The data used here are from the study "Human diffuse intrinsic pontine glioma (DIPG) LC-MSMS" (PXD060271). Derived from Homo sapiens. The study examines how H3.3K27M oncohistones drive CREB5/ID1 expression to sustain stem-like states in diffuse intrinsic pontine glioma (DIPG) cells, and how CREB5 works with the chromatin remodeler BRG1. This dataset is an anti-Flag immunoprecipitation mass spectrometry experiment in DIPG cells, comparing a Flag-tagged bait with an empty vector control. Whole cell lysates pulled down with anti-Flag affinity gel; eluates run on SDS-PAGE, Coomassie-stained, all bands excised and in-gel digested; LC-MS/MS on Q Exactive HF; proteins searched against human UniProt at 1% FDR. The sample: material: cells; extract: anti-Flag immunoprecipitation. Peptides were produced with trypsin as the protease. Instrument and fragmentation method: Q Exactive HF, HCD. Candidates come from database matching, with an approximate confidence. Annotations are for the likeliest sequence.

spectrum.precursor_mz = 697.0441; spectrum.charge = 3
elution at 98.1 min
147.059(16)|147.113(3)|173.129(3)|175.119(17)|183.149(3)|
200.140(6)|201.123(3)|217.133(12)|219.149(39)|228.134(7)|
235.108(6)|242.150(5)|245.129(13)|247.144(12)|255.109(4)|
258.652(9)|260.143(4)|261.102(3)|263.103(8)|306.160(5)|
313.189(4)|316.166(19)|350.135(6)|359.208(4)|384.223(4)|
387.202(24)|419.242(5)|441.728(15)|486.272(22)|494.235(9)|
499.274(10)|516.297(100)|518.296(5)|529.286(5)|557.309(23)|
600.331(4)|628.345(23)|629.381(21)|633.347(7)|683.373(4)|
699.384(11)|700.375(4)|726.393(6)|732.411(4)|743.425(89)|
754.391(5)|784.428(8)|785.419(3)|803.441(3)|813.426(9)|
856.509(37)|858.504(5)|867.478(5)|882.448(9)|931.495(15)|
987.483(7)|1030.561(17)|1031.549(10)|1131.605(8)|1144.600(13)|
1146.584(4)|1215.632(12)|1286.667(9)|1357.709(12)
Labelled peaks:
y1: 175.119
int(IN-CO): 200.140
int(PF-CO): 217.133
a2: 219.149
int(IN): 228.134
int(AAV): 242.150
int(PF): 245.129
b2: 247.144
y4++: 258.652
y2: 306.160
int(AAVA): 313.189
int(PFA): 316.166
int(PFAA): 387.202
y3: 419.242
int(PFAAV): 486.272
y4-NH3: 499.274
y4: 516.297
int(PFAAVA): 557.309
y5: 629.381
y6-NH3: 726.393
b7: 732.411
y6: 743.425
b8: 803.441
y7: 856.509
y8: 1030.561
y9: 1144.600
y10: 1215.632
y11: 1286.667
y12: 1357.709
Best hit: FVPFAAVAAANC[Propionamide]INIPLMR
Estimated probability: 90%
PTMs: propionamide on C12; Formula: C96H153N25O23S2; Monoisotopic mass: 2088.1013 Da; Error: +4.4 ppm; Share of listed intensity explained: 70%; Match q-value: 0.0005; Precursor neutral mass: 2088.110 Da; Order taken from the database: F1-V2, P3-V7